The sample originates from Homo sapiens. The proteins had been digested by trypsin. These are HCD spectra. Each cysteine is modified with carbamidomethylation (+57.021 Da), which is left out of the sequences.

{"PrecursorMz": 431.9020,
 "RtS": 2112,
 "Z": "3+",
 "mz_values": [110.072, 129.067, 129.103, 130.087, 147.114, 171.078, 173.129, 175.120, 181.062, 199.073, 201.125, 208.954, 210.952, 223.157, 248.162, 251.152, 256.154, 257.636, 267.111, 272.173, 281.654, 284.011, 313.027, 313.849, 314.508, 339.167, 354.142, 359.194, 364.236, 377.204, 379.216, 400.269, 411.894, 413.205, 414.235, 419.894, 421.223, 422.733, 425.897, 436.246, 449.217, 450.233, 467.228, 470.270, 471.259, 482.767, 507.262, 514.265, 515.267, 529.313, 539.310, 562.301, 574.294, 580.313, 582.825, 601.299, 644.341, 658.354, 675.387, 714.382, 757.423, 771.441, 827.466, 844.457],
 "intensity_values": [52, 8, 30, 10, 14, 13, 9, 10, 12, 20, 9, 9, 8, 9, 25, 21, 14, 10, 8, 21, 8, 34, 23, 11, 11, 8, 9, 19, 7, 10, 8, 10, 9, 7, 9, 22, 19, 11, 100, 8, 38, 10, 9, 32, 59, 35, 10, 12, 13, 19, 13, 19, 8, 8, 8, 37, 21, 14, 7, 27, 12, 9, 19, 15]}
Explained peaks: {"immonium H": 110.072, "y1-18": 129.103, "y1-17": 130.087, "y1": 147.114, "internal-SL-28": 173.129, "b2-18": 199.073, "internal-SL": 201.125, "internal-LH-28": 223.157, "y2": 248.162, "internal-LH": 251.152, "y4^2": 257.636, "internal-HE": 267.111, "b5-18^2": 281.654, "internal-SHE": 354.142, "y3-18": 359.194, "internal-LHL": 364.236, "y3": 377.204, "y7^2": 414.235, "parent-18^3": 425.897, "b4-18": 449.217, "b4": 467.228, "y8^2": 482.767, "y4": 514.265, "y9^2": 539.310, "b5-18": 562.301, "b10^2": 574.294, "b5": 580.313, "y10^2": 582.825, "y5": 601.299, "b6-18": 675.387, "y6": 714.382, "y7": 827.466}
First choice: [+42.0106]-SSLHLLSHETK 0.99
PTMs: acetylation on the N-terminus | Elemental formula: C56H92N16O19 | Matched intensity: 56% | From protein: Centrosomal protein 43 (CEP43, O95684) | Neutral mass: 1292.684 Da | Residues the ladder does not order: none